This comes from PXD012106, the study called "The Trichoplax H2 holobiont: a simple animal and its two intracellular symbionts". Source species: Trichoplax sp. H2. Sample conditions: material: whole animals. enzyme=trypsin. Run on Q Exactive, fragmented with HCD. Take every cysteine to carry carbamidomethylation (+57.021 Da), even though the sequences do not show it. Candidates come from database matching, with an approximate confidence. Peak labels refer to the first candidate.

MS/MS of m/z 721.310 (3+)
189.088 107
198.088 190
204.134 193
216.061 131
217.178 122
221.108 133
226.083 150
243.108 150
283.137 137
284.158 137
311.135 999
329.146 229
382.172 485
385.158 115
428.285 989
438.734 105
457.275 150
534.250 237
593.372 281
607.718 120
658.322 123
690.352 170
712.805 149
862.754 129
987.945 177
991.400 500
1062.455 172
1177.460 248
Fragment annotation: 204.134 y2, 534.250 y5, 991.400 y10, 1062.455 y11, 1177.460 y12, 329.146 b3, 311.135 b3-H2O, 382.172 b4-H2O, 243.108 internal QN
Best hit: (ac)-ANTATEQNIDAGNGNDSNEGK (90%)
Mods: acetylation on the N-terminus; Elemental formula: C83H132N28O40; Theoretical neutral mass: 2160.9156 Da; Bond coverage: 6 of 20; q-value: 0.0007; From protein: CSD domain-containing protein (TRIADDRAFT_64023, B3RZU4); Location: 2-22